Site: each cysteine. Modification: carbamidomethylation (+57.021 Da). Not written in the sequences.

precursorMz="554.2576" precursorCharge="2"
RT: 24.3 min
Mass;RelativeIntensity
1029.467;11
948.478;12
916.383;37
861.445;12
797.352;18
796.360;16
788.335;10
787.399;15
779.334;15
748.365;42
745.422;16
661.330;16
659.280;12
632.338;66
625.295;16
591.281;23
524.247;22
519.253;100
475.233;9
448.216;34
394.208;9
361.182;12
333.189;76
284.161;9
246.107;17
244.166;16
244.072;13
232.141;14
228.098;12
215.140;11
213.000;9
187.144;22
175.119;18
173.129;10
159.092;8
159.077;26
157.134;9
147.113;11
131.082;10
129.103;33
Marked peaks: 175.119 is y1, 232.141 is y2, 361.182 is y3, 524.247 is y4, 625.295 is y5, 796.360 is y7, 779.334 is y7-NH3, 284.161 is a3
Best match: (pyro)-QSIGNTYEGR
Match confidence: 99%
Other possibilities: none
Mods: cyclisation to pyroglutamate on the N-terminus
Chemical formula: C46H70N14O18
Calculated mass: 1106.4993 Da
Precursor mass error: +1.3 ppm
Bonds covered: 6 of 9
Protein's organism: Danio rerio
Measured neutral mass: 1106.501 Da
Stretches of unproven order: Q1-I3, G4-N5

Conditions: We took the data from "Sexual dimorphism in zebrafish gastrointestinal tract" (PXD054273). The origin of the sample is Danio rerio. Sample details: material: gastrointestinal tract. Digest: trypsin. MS2 spectra: HCD, acquired on Q Exactive HF.